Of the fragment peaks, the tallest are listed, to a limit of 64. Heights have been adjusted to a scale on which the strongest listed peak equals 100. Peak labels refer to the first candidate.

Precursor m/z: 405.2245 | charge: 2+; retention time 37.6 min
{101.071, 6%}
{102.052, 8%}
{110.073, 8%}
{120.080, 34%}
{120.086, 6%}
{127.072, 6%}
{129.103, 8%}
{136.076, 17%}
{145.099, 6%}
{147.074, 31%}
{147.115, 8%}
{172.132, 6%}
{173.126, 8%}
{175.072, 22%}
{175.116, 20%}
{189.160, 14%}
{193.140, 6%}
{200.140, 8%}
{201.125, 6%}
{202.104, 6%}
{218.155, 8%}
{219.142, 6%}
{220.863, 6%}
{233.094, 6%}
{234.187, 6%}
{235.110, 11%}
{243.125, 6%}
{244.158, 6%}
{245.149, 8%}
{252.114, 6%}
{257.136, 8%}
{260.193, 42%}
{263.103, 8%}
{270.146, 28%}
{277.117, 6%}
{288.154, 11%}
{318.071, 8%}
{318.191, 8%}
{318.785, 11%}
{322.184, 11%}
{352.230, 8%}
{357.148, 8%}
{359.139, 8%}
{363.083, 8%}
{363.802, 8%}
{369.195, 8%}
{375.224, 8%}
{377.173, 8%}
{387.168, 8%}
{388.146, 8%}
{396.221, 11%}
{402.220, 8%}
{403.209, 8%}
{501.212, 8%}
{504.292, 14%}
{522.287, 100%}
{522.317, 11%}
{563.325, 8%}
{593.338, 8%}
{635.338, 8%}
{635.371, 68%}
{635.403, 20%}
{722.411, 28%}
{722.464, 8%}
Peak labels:
522.287 y4
635.371 y5
260.193 y2
120.080 immonium F
147.074 a2
270.146 b3-H2O
722.411 y6
175.072 b2
288.154 b3
396.221 p-H2O++
129.103 y1-H2O
147.115 y1
263.103 FD internal
318.191 y5++
375.224 y3
Putative IDs:
1. SSLFDLK (prob. 0.50)
2. SSIFDLK (prob. 0.50)
These differ only by I and L, which have the same mass.
Observed mass: 808.434 Da

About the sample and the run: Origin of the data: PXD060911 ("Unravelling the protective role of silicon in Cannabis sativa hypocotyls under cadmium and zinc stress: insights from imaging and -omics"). Sample from Cannabis sativa. About 50 mg hypocotyl lysed (PreOmics iST), homogenized, sequentially extracted into 3 cell wall protein fractions, Bradford quantified, 50 µg digested (iST); nanoLC (Eksigent NanoLC-425) coupled to TripleTOF 6600+. Sample details: material: hypocotyl; treatment: cadmium + silicon. Enzyme: trypsin. Data were collected with CID fragmentation on TripleTOF 6600.